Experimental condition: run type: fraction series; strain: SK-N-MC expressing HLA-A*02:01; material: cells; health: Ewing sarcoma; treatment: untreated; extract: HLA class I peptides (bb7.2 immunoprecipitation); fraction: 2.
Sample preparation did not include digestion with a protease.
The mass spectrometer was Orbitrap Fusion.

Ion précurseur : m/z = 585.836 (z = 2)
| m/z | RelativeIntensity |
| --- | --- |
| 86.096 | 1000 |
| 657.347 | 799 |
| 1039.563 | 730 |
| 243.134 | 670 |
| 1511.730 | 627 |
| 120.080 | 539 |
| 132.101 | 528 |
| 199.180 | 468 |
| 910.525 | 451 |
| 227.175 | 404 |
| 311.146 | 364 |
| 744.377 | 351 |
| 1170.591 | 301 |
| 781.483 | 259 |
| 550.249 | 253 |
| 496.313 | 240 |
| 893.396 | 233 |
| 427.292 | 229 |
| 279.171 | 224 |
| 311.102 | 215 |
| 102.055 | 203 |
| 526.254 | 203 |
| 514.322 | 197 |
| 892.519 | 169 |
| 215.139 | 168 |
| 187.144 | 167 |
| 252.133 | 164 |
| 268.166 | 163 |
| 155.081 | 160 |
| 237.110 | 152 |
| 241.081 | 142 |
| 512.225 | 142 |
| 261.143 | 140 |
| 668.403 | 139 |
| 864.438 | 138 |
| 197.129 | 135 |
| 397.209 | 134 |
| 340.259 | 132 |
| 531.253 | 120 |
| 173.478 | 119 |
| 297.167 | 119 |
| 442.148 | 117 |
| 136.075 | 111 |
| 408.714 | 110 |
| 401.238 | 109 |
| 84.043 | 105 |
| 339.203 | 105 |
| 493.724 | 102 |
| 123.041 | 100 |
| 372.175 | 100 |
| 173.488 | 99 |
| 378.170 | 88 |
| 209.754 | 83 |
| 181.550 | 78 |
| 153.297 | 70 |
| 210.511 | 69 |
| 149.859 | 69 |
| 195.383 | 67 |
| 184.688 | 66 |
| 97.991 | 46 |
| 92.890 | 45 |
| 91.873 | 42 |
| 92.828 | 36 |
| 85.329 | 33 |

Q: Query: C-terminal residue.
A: L/I, leucine or isoleucine.

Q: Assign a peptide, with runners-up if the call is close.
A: LLLSSPGLEEL
Match probability: 99%
Lower-ranked matches: none

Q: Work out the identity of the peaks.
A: y1 = 132.10, y2 = 261.14, y6 = 657.35, y7 = 744.38, b2 = 227.18, b3 = 340.26, b4 = 427.29, b5 = 514.32, b7 = 668.40, b8 = 781.48, b9 = 910.53, b10 = 1039.56, y2-H2O = 243.13, y3-H2O = 372.18, b5-H2O = 496.31, b9-H2O = 892.52, a2 = 199.18, internal PG = 155.08, internal PGL = 268.17, internal PGLE = 397.21, internal LLSS = 401.24, internal PGLEE = 526.25, immonium E-H2O = 84.04, immonium L/I = 86.10, immonium E = 102.06

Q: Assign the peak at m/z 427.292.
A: The peak at m/z 427.292 comes from b4, that is, the first 4 residues (LLLS), charge 1+.